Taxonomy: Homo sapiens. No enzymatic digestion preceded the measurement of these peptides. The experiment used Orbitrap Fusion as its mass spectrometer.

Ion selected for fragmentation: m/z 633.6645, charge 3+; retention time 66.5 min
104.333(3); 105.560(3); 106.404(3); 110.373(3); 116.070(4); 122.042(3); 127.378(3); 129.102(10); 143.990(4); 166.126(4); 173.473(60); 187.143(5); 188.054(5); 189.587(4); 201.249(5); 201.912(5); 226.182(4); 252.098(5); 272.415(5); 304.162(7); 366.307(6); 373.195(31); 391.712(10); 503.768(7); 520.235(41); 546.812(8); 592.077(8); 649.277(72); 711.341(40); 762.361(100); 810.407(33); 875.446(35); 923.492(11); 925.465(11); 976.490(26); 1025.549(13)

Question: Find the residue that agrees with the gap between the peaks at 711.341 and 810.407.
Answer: The gap comes to 99.066. The residue that fits is valine (V), residue mass 99.068.

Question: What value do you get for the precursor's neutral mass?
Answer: That works out to 1897.972 Da: (m/z − 1.00728) × 3.

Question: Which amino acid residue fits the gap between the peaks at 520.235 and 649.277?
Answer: With a residue mass of 129.043, glutamate (E) matches the gap of 129.042.

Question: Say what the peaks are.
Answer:
- 304.162: y2
- 503.768: b10-H2O++
- 520.235: y4
- 649.277: y5
- 711.341: b7
- 762.361: y6
- 810.407: b8
- 875.446: y7
- 923.492: b9
- 976.490: y8

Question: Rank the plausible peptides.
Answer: {"GPVREGDVLTLLESERE": 0.99}

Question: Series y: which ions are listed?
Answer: y2, y4, y5, y6, y7 and y8.